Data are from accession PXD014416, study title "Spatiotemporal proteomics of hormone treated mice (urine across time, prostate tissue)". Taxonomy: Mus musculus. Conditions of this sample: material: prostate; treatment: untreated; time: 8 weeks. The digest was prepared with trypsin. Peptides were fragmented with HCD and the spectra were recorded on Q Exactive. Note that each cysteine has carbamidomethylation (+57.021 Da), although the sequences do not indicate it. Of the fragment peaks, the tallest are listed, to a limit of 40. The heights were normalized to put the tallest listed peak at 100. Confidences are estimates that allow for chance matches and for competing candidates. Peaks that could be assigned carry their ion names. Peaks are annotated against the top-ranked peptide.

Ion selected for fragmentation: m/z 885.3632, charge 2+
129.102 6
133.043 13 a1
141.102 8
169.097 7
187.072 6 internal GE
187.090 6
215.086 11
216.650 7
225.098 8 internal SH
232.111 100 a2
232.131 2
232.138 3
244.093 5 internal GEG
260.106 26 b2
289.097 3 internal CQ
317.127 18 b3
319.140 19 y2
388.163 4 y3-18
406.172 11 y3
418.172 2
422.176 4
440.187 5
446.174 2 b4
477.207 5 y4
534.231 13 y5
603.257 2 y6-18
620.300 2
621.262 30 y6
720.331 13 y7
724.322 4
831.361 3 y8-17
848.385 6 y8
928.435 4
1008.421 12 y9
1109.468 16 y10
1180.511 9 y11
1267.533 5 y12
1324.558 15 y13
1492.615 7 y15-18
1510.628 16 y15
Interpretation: CVGEGSATCQVSGASHY
Confidence: 99%
Mods: only the fixed ones | Calculated mass: 1768.7145 Da | Mass error: -1.5 ppm | Bonds covered: 14 of 16 | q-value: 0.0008 | Protein match: Mucin-2 (Fcgbpl1, E9PVG8) | Residues: 826-842 | Precursor neutral mass: 1768.712 Da | Termini: one end was not made by the enzyme | Order not fixed by the main ion series: C1-V2, H16-Y17